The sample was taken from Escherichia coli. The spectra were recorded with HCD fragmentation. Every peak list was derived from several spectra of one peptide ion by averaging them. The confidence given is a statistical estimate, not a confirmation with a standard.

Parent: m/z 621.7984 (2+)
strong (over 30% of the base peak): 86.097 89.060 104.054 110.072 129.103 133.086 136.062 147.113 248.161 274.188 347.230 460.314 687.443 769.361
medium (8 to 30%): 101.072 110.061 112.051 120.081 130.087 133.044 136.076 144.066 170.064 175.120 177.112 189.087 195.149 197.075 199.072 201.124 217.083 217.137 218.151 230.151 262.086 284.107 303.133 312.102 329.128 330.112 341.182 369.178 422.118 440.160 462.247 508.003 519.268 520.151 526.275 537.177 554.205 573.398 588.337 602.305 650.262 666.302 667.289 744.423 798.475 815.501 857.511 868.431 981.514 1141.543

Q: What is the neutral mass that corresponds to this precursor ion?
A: Mass (neutral) 1241.582 Da, computed as (m/z − 1.00728) × 2.

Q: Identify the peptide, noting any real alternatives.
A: TC[Carbamidomethyl]LVNEHDVR (99%)

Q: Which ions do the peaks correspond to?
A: imm L/I at 86.097; imm H at 110.072; imm C(cam) at 133.044; y1 at 175.120; b2 at 262.086; y2 at 274.188; y4 at 526.275; y6 at 769.361; y7 at 868.431; y8 at 981.514; y9 at 1141.543